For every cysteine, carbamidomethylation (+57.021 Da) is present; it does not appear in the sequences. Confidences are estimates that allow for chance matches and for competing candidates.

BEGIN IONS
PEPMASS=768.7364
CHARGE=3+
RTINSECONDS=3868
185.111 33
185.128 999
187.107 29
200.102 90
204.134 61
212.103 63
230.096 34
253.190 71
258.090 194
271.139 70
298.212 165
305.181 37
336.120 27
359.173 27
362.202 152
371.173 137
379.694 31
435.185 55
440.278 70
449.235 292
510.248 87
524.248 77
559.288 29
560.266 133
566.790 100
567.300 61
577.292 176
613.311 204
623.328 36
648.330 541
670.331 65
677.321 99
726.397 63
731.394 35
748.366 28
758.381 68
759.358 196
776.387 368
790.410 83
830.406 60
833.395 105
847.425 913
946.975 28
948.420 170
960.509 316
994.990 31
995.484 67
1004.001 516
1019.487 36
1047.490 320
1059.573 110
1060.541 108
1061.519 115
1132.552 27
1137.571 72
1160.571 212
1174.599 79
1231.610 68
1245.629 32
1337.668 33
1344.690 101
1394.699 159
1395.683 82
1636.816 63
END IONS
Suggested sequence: AILPCIK[GG]GYDVIAQAQSGTGK
Assignment confidence: low, 50%
Also possible: AIIPCIK[GG]GYDVIAQAQSGTGK (low, 50%)
Leucine and isoleucine cannot be told apart here.
Assigned peaks under the best match: y2+ = 204.13, y3+ = 305.18, y4+ = 362.20, y5+ = 449.24, y6+ = 577.29, y7+ = 648.33, y8+ = 776.39, y9+ = 847.43, y10+ = 960.51, y11+ = 1059.57, y12+ = 1174.60, y13+ = 1337.67, y14+ = 1394.70, y15+ = 1636.82, y18++ = 1004.00, y19++ = 1060.54, b2+ = 185.13, b3+ = 298.21, b10+ = 1245.63, b11+ = 1344.69, y2-NH3+ = 187.11, y6-NH3+ = 560.27, y8-H2O+ = 758.38, y8-NH3+ = 759.36, y8-H2O++ = 379.69, y9-NH3+ = 830.41, y18-H2O++ = 994.99, y18-NH3++ = 995.48, int AQ = 200.10, int PC-CO = 230.10, int PC = 258.09, int AQA = 271.14, int GYD = 336.12, int LPC = 371.17, int GYDV = 435.19, int PCIK[GG] = 613.31, int PCIK[GG]G = 670.33, int PCIK[GG]GY = 833.40

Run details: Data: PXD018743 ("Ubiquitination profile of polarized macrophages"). The specimen is from Mus musculus. Recorded for this sample: material: macrophages; treatment: interleukin-4; extract: K-ε-GG ubiquitin remnant peptide enrichment. Peptides were generated by digestion with trypsin. The peptide ions were fragmented by HCD; the mass spectrometer was Q Exactive.